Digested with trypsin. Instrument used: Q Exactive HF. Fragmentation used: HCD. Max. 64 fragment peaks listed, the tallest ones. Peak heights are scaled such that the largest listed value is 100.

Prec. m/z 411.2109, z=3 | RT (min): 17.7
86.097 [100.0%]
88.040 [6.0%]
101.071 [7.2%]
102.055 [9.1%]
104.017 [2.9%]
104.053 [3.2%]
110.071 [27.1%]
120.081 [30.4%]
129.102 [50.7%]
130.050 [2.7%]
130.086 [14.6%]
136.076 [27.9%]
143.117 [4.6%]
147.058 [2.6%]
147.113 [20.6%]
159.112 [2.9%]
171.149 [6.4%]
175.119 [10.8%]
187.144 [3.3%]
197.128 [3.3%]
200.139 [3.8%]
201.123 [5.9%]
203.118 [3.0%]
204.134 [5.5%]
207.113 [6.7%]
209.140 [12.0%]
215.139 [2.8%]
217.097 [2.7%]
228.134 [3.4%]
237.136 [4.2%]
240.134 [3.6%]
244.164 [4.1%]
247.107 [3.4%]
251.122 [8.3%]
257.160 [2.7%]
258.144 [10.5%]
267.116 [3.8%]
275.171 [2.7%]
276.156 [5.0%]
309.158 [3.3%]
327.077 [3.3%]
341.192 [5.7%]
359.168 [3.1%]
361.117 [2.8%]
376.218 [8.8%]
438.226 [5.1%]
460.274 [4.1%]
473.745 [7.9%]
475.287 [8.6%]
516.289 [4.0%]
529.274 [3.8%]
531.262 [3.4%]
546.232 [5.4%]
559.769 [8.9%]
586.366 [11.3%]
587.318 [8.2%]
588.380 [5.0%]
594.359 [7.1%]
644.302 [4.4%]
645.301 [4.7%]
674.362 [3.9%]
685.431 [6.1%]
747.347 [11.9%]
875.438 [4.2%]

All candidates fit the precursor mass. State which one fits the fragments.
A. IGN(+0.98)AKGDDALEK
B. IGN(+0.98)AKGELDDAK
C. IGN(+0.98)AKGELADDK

Select A (IGN(+0.98)AKGDDALEK). Matched b and y ions: 9 for A, 7 for B and 7 for C.

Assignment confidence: confident
Marked peaks: imm. L/I at 86.097; y1-18 at 129.102; y1 at 147.113; y1-17 at 130.086; y7 at 747.347; a3 at 258.144; imm. E at 102.055; y11^2 at 559.769; y9^2 at 473.745; imm. D at 88.040; y8^2 at 438.226; y2 at 276.156; a2 at 143.117; y8 at 875.438; y4 at 460.274; y10^2 at 531.262; int(AKG) at 257.160